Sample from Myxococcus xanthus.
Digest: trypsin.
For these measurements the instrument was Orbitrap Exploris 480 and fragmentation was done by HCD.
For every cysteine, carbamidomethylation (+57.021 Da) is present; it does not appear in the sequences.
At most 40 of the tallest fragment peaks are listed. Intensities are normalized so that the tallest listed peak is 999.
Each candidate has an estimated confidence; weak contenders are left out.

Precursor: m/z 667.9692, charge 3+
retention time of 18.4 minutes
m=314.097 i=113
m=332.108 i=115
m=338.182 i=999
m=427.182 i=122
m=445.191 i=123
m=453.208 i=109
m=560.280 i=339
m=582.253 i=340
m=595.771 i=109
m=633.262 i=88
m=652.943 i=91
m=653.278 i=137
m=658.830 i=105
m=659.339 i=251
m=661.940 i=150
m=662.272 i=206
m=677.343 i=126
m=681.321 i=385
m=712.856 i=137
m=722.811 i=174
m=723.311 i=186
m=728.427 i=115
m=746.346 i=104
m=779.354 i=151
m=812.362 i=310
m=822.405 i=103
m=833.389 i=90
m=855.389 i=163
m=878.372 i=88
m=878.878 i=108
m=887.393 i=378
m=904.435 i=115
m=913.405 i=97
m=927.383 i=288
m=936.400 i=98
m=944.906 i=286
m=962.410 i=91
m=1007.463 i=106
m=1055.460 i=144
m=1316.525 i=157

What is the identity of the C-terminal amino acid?
It is arginine (R).

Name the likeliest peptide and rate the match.
LDSELKNM[Oxidation]QDMVEDYR
Conf.: 99%

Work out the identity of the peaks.
- 314.10: int DSE-H2O
- 332.11: int DSE
- 338.18: y2
- 427.18: b4-H2O
- 445.19: b4
- 453.21: y3
- 582.25: y4
- 595.77: b10^2
- 681.32: y5
- 722.81: y11^2
- 723.31: y11^2 isotope
- 779.35: y12^2
- 812.36: y6
- 855.39: y14-CH4SO^2
- 878.88: y14-NH3^2
- 887.39: y14^2
- 927.38: y7
- 936.40: y15-NH3^2
- 944.91: y15^2
- 1316.53: y10